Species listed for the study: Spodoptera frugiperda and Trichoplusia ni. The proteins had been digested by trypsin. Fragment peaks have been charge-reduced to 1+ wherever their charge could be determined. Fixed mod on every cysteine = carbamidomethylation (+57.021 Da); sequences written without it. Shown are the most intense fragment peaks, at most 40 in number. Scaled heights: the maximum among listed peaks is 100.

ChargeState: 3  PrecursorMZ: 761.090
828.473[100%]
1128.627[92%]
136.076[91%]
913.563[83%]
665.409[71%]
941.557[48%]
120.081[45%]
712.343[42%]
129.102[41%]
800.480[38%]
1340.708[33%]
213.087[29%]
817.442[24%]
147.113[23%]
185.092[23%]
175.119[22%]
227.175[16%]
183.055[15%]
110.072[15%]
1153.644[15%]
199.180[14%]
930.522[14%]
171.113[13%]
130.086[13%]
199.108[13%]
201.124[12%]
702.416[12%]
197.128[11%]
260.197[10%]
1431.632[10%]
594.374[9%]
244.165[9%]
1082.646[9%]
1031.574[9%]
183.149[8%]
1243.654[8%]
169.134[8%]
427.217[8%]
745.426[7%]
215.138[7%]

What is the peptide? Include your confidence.
RPAIGVAYIPDPTLDQNSIIK
Certainty: very high

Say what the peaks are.
828.473 [b8]; 1128.627 [y10]; 136.076 [imm Y]; 913.563 [a9]; 665.409 [b7]; 941.557 [b9]; 129.102 [y1-H2O]; 800.480 [a8]; 1340.708 [y12]; 213.087 [int PD]; 817.442 [y7]; 147.113 [y1]; 185.092 [int PD-CO]; 227.175 [int II]; 1153.644 [b11]; 199.180 [int II-CO]; 930.522 [y8]; 171.113 [int IG]; 130.086 [y1-NH3]; 199.108 [int PT]; 201.124 [int SI]; 702.416 [y6]; 197.128 [int TL-H2O]; 260.197 [y2]; 594.374 [b6]; 1031.574 [y9]; 1243.654 [y11]; 427.217 [int DPTL]; 215.138 [int TL]

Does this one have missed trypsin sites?
Zero missed sites.